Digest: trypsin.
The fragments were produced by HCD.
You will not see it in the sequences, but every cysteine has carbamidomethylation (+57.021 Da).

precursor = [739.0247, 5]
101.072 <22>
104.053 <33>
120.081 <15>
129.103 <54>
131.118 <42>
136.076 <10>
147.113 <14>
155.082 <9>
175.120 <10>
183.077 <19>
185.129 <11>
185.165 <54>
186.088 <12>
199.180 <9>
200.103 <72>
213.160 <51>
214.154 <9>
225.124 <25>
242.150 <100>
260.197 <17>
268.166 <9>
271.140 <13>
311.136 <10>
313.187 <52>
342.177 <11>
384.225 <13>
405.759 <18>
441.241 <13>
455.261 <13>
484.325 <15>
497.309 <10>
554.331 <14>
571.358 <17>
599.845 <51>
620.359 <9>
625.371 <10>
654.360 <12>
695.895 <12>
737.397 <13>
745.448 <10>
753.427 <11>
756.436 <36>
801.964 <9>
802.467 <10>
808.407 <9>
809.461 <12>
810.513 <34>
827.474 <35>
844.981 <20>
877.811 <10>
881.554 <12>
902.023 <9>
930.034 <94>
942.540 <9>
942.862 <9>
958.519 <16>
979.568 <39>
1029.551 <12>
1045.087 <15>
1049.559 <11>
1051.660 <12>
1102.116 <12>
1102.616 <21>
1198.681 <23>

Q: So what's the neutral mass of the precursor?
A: 3690.087 Da, calculated as (m/z − 1.00728) × 5.

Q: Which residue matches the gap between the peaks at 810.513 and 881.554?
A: Taking the difference yields 71.041, in agreement with alanine (A), residue mass 71.037.

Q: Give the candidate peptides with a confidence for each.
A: IQAQLALKPGLIGNANMVGLANLHAMGIAPPKVELK
Certainty: 0.99

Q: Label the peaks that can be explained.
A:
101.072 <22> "Q immonium"
104.053 <33> "M immonium"
120.081 <15> "?"
129.103 <54> "y1-H2O"
131.118 <42> "?"
136.076 <10> "?"
147.113 <14> "y1"
155.082 <9> "internal-PG"
175.120 <10> "?"
183.077 <19> "?"
185.129 <11> "internal-LA"
185.165 <54> "?"
186.088 <12> "internal-NA"
199.180 <9> "?"
200.103 <72> "internal-QA"
213.160 <51> "?"
214.154 <9> "a2"
225.124 <25> "b2-NH3"
242.150 <100> "b2"
260.197 <17> "y2"
268.166 <9> "internal-PGL"
271.140 <13> "?"
311.136 <10> "?"
313.187 <52> "b3"
342.177 <11> "?"
384.225 <13> "internal-AQLA"
405.759 <18> "y7++"
441.241 <13> "?"
455.261 <13> "?"
484.325 <15> "?"
497.309 <10> "?"
554.331 <14> "b5"
571.358 <17> "?"
599.845 <51> "?"
620.359 <9> "y18+++"
625.371 <10> "b6"
654.360 <12> "?"
695.895 <12> "y13++"
737.397 <13> "?"
745.448 <10> "?"
753.427 <11> "?"
756.436 <36> "?"
801.964 <9> "b16++"
802.467 <10> "b16++ 13C"
808.407 <9> "?"
809.461 <12> "y15++"
810.513 <34> "y7"
827.474 <35> "?"
844.981 <20> "y16++"
877.811 <10> "?"
881.554 <12> "y8"
902.023 <9> "?"
930.034 <94> "y18++"
942.540 <9> "?"
942.862 <9> "?"
958.519 <16> "?"
979.568 <39> "y19++"
1029.551 <12> "?"
1045.087 <15> "y20++"
1049.559 <11> "?"
1051.660 <12> "y10"
1102.116 <12> "y21++"
1102.616 <21> "y21++ 13C"
1198.681 <23> "?"

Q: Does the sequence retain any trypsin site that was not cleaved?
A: The chain stayed uncut after K32, which makes 1.